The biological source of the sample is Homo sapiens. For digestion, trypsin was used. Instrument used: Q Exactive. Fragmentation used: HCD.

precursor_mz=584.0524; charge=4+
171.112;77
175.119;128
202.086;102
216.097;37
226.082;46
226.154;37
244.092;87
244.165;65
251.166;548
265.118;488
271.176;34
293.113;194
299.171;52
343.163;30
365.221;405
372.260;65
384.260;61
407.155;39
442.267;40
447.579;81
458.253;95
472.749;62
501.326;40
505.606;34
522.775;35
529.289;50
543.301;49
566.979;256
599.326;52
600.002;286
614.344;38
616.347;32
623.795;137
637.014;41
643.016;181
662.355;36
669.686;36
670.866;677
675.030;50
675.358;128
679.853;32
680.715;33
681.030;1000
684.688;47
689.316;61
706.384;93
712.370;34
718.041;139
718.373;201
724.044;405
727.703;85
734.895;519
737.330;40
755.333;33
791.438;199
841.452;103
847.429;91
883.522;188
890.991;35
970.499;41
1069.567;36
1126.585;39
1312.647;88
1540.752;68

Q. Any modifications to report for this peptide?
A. Yes, it carries deamidation on N16.

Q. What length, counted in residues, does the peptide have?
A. Peptide length = 20 residues.

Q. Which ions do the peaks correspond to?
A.
175.12 → y1 +R
501.33 → y4 +GLR
251.17 → y4^2
616.35 → y5 +N(deam)
365.22 → y6^2 +I
458.25 → y8^2 +AD
522.78 → y9^2 +E
679.85 → y12^2 +QSV
505.61 → y13^3 +R
543.30 → y14^3 +L
566.98 → y15^3 +A
600.00 → y16^3 +V
643.02 → y17^3 +E
681.03 → y18^3 +N
724.04 → y19^3 +E
293.11 → b2 +YE
407.16 → b3 +N
599.33 → y5-17
1126.59 → y10-17
841.45 → y15-17^2
890.99 → y16-17^2
265.12 → a2
171.11 → int. VA
216.10 → int. QS
226.08 → int. EN-18
244.09 → int. EN
343.16 → int. NEV

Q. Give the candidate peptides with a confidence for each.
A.
1) YENEVALRQSVEADIN(deam)GLRR (99%)

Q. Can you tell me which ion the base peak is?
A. m/z 681.030 represents y18^3, namely the last 18 residues (NEVALRQSVEADINGLRR), charge 3+.

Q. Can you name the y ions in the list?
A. y1, y4, y5, y6, y8, y9, y12, y13, y14, y15, y16, y17, y18 and y19.

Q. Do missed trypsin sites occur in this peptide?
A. 2: after R8 and R19.

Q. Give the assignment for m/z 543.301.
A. m/z 543.301 = y14^3; the last 14 residues (LRQSVEADINGLRR), charge 3+.